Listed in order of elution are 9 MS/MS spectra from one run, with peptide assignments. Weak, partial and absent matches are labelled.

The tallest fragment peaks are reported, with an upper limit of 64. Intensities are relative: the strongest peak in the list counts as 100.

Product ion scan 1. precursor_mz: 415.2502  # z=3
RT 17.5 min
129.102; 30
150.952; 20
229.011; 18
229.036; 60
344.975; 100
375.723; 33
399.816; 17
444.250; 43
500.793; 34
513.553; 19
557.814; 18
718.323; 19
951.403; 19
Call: KRRPPDHIPK
Posterior probability: 80%
Observed mass: 1242.729 Da
Annotation:
m/z 375.723: b6++
m/z 444.250: b7++
m/z 500.793: b8++
m/z 129.102: y1-H2O

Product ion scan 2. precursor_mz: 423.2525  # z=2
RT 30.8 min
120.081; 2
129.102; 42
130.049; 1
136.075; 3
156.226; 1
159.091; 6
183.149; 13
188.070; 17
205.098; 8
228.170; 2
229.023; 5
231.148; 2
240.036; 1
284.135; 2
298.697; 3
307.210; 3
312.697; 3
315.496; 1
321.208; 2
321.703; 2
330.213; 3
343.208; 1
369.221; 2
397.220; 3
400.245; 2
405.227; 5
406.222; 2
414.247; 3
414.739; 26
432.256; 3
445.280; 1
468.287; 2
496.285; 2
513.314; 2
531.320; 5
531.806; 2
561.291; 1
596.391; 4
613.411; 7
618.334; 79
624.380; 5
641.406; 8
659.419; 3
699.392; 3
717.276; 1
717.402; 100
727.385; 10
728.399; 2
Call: KVSRGLW
Posterior probability: 65%
Observed mass: 844.490 Da
Annotation:
m/z 205.098: y1
m/z 618.334: y5
m/z 717.402: y6
m/z 228.170: b2
m/z 641.406: b6
m/z 321.208: b6++
m/z 699.392: y6-H2O
m/z 624.380: b6-NH3
m/z 312.697: b6-NH3++
m/z 613.411: a6
m/z 414.247: precursor-H2O++
m/z 414.739: precursor-NH3++
m/z 343.208: int(VSR)
m/z 159.091: immonium W

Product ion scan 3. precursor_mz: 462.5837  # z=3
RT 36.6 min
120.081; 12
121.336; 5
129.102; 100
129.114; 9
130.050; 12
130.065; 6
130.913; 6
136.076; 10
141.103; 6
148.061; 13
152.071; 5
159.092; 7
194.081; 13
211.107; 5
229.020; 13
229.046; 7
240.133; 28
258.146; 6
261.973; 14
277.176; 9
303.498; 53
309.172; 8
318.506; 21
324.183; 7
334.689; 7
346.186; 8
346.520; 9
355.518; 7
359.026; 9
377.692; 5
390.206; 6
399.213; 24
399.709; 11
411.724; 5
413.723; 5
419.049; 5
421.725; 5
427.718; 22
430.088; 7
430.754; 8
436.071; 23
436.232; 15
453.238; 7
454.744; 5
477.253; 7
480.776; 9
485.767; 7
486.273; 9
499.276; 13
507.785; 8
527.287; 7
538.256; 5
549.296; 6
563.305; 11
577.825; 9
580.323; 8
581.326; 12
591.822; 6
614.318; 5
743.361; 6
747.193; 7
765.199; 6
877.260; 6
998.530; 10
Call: KEAERQALAQLE
Posterior probability: 90%
Molecular formula: C58H100N18O21 | Taxon: Homo sapiens | Observed mass: 1384.729 Da
Annotation:
m/z 148.061: y1
m/z 258.146: b2
m/z 499.276: b9++
m/z 563.305: b10++
m/z 130.050: y1-H2O
m/z 240.133: b2-H2O
m/z 129.114: immonium R

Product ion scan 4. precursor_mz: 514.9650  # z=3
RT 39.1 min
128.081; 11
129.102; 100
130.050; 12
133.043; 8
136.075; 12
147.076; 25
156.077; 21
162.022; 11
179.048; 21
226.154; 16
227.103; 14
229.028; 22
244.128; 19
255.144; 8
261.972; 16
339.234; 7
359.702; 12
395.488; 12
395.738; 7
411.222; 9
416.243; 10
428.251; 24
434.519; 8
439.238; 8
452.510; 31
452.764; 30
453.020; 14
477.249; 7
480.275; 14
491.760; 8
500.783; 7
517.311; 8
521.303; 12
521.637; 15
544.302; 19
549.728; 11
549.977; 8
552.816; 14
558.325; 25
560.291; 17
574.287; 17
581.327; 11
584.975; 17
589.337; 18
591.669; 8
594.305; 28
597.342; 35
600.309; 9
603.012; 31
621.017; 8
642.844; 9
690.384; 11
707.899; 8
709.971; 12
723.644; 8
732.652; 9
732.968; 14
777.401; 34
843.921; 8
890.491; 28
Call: KAIDPKLSTTDRVV
Posterior probability: 90%
Molecular formula: C67H119N19O22 | Taxon: Homo sapiens | Observed mass: 1541.873 Da
Annotation:
m/z 589.337: y5
m/z 690.384: y6
m/z 777.401: y7
m/z 890.491: y8
m/z 558.325: y10++
m/z 707.899: y13++
m/z 428.251: b4
m/z 411.222: b4-NH3

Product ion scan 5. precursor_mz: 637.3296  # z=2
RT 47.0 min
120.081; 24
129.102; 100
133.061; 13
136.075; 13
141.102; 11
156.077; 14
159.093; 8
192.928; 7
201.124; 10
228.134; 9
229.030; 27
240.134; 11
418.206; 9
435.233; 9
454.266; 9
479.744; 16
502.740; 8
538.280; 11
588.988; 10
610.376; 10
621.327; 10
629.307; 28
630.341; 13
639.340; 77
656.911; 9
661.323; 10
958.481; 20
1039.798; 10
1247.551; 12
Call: unknown
Observed mass: 1272.645 Da

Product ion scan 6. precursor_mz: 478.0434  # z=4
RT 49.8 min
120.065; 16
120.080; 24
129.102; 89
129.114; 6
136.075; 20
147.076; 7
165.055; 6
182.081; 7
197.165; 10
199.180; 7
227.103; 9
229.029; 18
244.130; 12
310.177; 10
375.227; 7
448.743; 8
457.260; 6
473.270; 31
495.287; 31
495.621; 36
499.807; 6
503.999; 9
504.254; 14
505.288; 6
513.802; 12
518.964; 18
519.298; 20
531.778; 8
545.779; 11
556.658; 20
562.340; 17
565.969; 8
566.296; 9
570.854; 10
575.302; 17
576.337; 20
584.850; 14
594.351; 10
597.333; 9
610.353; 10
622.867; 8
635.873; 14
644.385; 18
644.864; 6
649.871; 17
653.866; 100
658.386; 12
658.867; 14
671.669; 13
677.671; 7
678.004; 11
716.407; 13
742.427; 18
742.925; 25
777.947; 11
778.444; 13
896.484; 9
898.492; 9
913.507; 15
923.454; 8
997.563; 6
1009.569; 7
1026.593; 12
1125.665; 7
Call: KIIAPANLERPVRYIR
Posterior probability: 85%
Molecular formula: C87H149N27O21 | Taxon: Homo sapiens | Observed mass: 1908.144 Da
Annotation:
m/z 658.386: y10++
m/z 742.427: y12++
m/z 495.287: y12+++
m/z 777.947: y13++
m/z 518.964: y13+++
m/z 556.658: y14+++
m/z 594.351: y15+++
m/z 649.871: y10-NH3++
m/z 129.114: immonium R
m/z 136.075: immonium Y
m/z 495.621: y12+++ isotope
m/z 519.298: y13+++ isotope
m/z 742.925: y12++ isotope
m/z 778.444: y13++ isotope

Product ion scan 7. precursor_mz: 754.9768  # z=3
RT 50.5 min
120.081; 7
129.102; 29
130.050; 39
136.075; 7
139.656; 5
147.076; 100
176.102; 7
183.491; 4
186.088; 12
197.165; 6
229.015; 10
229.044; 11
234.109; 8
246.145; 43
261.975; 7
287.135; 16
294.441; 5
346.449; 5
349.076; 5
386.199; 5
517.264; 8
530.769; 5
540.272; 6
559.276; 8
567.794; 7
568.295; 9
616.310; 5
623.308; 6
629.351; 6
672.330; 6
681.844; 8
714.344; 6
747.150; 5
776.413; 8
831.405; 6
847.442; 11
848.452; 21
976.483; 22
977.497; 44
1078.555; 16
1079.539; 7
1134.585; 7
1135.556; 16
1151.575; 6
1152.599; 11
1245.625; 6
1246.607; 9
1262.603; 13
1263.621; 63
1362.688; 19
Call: no reliable match
Observed mass: 2261.909 Da

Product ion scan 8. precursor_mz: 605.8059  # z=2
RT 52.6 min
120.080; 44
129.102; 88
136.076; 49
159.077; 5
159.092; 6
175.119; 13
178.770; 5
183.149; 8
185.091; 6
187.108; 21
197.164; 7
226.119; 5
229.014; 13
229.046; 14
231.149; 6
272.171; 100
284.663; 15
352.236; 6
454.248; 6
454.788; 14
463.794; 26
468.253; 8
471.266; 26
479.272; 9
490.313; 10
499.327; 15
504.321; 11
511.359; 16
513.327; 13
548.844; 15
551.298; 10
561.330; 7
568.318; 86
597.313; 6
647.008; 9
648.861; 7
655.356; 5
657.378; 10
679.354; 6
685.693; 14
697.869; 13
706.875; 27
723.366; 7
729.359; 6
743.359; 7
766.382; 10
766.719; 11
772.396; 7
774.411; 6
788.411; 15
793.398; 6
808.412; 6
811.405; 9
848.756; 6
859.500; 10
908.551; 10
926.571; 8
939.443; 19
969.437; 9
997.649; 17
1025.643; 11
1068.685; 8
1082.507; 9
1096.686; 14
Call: KLQFFC[Carbamidomethyl]DPR
Posterior probability: 70%
Observed mass: 1209.597 Da
Annotation:
m/z 175.119: y1
m/z 272.171: y2
m/z 969.437: y7
m/z 1082.507: y8
m/z 939.443: b7
m/z 352.236: b3-H2O
m/z 120.080: immonium F

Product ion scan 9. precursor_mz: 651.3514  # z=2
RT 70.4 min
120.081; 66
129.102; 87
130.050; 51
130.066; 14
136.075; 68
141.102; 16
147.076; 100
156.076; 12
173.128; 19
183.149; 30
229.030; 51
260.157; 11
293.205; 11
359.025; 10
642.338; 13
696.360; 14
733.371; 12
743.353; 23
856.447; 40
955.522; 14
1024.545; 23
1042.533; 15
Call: KQLEDELVSLQ
Posterior probability: 99%
Molecular formula: C56H96N14O21 | Taxon: Homo sapiens | Observed mass: 1300.688 Da
Annotation:
m/z 147.076: y1
m/z 260.157: y2
m/z 743.353: b6
m/z 856.447: b7
m/z 955.522: b8
m/z 1042.533: b9
m/z 130.050: y1-NH3
m/z 1024.545: b9-H2O
m/z 642.338: precursor-H2O++

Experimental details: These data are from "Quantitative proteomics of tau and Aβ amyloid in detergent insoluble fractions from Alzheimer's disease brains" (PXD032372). Organism of origin: Homo sapiens. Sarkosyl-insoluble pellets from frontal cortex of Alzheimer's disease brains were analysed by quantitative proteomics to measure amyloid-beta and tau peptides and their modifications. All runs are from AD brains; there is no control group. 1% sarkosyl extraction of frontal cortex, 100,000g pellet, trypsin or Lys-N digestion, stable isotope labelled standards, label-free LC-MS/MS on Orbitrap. Experimental condition: material: frontal cortex; clinical group: Alzheimer's disease. Digestion: Lys-N. Note that the data were acquired on Orbitrap Eclipse with HCD fragmentation.